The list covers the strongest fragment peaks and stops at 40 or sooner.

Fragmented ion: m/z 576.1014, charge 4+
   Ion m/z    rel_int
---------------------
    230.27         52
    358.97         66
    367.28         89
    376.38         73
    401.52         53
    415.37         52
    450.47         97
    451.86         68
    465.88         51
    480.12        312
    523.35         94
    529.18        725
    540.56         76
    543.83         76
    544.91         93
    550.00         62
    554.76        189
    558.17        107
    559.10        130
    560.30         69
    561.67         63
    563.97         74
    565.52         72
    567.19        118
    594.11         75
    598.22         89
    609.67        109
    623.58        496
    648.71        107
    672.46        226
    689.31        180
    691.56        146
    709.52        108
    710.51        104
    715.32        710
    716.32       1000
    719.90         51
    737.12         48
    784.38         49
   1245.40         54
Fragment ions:
716.32: b2
529.18: y5 2+ or y10 3+
623.58: b7 2+
480.12: b4 2+
559.10: b6 2+
648.71: y11 3+
523.35: b5 2+
367.28: y2 2+
376.38: y1
550.00: b6-H2O 2+
415.37: b3 2+
737.12: y9 2+
Match: [+229.1629]-EK[+229.1629]LESAEPPEK[+229.1629]K[+229.1629] [confident, 99%]
Calculated monoisotopic mass: 2300.3763 Da; Precursor error: +0.1 ppm; Intensity explained: 50%; Backbone bonds with an ion: 9 of 11; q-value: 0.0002; Measured neutral mass: 2300.376 Da; Order taken from the database: P8-E10

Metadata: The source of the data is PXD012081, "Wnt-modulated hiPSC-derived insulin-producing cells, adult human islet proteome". Taxon: Homo sapiens. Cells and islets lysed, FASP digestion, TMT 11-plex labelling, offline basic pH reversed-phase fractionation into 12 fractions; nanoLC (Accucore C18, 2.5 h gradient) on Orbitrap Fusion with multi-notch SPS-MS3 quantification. The sample: run type: fraction series; material: hiPSC-derived pancreatic endocrine cells and adult pancreatic islets (mixed in TMT pool); extract: basic pH reversed-phase peptide fraction. Proteolysis was carried out with trypsin. Spectra were recorded on Orbitrap Fusion using CID fragmentation. Fragments were measured at unit resolution, so match them within 0.5 m/z.